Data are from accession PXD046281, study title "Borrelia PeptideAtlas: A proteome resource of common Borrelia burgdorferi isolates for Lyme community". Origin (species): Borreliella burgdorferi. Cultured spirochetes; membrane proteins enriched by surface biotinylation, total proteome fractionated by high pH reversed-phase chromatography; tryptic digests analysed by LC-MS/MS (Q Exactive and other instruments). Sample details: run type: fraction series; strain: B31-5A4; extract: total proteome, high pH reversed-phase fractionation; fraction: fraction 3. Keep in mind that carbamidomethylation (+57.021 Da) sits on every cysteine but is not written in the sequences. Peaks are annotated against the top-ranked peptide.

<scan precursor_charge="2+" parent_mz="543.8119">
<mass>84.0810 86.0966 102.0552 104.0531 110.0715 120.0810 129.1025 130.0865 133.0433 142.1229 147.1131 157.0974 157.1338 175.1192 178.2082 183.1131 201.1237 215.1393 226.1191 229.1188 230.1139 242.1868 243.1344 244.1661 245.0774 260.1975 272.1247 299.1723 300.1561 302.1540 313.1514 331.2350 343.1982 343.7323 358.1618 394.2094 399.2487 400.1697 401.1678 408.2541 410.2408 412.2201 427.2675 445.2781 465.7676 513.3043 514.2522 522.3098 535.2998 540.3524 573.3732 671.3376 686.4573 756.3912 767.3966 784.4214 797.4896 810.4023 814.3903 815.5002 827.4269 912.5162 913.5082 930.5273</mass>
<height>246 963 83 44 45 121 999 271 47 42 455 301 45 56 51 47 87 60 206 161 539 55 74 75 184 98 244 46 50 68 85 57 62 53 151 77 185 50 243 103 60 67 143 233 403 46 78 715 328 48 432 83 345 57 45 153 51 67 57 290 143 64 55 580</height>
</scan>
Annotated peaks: -
Match: unknown